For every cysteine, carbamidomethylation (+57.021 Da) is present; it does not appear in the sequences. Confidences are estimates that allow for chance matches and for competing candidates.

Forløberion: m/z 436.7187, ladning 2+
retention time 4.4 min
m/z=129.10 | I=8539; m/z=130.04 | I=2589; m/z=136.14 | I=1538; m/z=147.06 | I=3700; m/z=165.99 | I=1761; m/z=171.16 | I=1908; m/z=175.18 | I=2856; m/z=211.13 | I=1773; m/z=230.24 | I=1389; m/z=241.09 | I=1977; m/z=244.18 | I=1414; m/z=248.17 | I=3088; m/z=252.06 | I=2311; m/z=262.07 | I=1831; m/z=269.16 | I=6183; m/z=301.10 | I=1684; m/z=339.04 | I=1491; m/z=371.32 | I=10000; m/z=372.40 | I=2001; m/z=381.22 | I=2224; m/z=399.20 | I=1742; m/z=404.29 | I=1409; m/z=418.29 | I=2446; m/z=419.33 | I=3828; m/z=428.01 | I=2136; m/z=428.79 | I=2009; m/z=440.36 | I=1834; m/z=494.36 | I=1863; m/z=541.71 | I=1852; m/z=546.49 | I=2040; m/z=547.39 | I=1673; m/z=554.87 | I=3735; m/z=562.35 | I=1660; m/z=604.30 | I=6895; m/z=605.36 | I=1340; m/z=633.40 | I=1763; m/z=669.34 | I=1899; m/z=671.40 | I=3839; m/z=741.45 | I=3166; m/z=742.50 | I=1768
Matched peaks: 147.06 = y1 +K, 248.17 = y2 +T, 418.29 = y4 +GL, 604.30 = y6 +GE, 741.45 = y7 +H, 371.32 = y7^2+, 269.16 = b2 +MH, 129.10 = y1-18, 241.09 = a2, 428.01 = p-18^2+, 605.36 = y6 isotope, 742.50 = y7 isotope
Top candidate: MHGEGLTK
Assignment confidence: 99%
Formula: C36H61N11O12S | Explained intensity: 47% | Backbone bonds with an ion: 5 of 7 | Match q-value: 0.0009 | Protein: Alpha-N-acetylneuraminate alpha-2,8-sialyltransferase ST8SIA3 (ST8SIA3, O43173) | Residues: 366-373 | Taxon: Homo sapiens | Neutral mass: 871.423 Da | Residues the ladder does not order: G3-E4, G5-L6

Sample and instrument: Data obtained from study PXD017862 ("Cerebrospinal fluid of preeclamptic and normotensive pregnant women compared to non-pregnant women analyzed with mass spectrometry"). This one is from Homo sapiens. The sample: material: cerebrospinal fluid; clinical group: non-pregnant. Protease for the digest: trypsin. Fragmentation by HCD; spectra measured on Orbitrap Fusion Lumos. Fragment tolerance: 0.5 m/z.